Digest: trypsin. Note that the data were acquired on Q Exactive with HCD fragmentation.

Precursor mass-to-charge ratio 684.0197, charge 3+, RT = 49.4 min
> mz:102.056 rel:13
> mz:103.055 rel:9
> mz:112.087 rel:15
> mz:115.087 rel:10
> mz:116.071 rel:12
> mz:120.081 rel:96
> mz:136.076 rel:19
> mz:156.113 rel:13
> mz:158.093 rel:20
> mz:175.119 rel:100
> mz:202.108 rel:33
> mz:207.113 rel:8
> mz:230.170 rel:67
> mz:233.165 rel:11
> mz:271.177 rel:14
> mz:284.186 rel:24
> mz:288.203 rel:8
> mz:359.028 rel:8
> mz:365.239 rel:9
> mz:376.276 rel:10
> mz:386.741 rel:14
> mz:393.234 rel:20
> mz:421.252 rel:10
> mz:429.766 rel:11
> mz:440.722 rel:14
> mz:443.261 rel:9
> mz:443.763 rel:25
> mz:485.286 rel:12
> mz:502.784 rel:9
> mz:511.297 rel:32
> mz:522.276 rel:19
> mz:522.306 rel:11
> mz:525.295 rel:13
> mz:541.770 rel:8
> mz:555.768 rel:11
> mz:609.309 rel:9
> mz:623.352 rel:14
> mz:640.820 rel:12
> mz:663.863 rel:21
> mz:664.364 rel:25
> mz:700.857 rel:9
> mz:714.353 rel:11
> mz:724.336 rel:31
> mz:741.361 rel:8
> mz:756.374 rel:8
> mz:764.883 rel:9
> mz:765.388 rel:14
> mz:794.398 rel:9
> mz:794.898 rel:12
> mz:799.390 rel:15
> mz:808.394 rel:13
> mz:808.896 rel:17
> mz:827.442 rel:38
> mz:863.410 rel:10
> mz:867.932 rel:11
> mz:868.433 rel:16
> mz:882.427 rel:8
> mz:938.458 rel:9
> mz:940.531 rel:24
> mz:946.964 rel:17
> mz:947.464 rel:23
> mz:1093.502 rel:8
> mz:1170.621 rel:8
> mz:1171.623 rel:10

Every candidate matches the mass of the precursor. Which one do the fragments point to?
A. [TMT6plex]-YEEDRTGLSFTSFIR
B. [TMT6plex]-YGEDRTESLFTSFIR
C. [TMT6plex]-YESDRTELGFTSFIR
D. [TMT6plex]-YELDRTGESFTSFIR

Chosen: C ([TMT6plex]-YESDRTELGFTSFIR).

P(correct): 99%
Annotation:
175.119,y1
288.203,y2
522.306,y4
623.352,y5
827.442,y7
940.531,y8
1170.621,y10
663.863,y11(2+)
393.234,b1
522.276,b2
609.309,b3
724.336,b4
440.722,b5(2+)
555.768,b7(2+)
640.820,b9(2+)
714.353,b10(2+)
764.883,b11(2+)
808.394,b12(2+)
158.093,y1-NH3
271.177,y2-NH3
863.410,b5-NH3
1093.502,b7-NH3
799.390,b12-H2O(2+)
365.239,a1
102.056,immonium E
112.087,immonium R-NH3
120.081,immonium F
136.076,immonium Y
230.170,whole tag
664.364,y11(2+) iso1
765.388,b11(2+) iso1
808.896,b12(2+) iso1
1171.623,y10 iso1